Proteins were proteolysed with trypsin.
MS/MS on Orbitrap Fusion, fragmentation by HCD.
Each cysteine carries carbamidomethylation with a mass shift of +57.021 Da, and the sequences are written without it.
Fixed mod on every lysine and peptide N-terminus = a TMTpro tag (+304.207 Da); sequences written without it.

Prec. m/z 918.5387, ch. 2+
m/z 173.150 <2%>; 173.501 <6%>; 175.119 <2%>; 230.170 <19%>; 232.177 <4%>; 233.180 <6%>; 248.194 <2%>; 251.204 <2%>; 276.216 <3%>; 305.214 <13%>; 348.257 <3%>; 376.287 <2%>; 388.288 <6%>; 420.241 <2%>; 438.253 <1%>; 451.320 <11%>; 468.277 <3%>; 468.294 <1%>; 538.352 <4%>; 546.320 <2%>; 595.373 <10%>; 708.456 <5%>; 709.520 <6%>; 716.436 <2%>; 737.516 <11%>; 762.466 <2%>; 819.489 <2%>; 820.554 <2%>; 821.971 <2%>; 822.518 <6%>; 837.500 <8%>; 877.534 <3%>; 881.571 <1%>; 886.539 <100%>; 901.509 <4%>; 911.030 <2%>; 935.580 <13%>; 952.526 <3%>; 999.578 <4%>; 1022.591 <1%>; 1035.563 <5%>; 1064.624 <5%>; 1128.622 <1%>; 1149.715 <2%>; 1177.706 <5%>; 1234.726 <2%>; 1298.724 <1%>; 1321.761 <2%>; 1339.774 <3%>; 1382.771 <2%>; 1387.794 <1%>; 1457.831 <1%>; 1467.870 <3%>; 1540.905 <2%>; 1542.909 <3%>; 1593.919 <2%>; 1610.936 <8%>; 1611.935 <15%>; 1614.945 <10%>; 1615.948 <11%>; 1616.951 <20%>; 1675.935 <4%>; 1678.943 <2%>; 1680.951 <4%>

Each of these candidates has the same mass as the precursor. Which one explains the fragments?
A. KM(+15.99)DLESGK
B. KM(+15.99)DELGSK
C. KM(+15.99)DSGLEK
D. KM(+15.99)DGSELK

Option: B; peptide: KM(+15.99)DELGSK. b and y ion matches: 6 for A, 10 for B, 5 for C and 5 for D.

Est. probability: 0.99
Ion assignments:
451.32: y1
538.35: y2
595.37: y3
708.46: y4
837.50: y5
952.53: y6
737.52: b1
999.58: b3
1128.62: b4
1298.72: b6
819.49: y5-H2O
1035.56: y7-CH4SO
820.55: b2-CH4SO
935.58: b3-CH4SO
1064.62: b4-CH4SO
1177.71: b5-CH4SO
1234.73: b6-CH4SO
1321.76: b7-CH4SO
709.52: a1
886.54: p-CH4SO(2+)
305.21: tag ion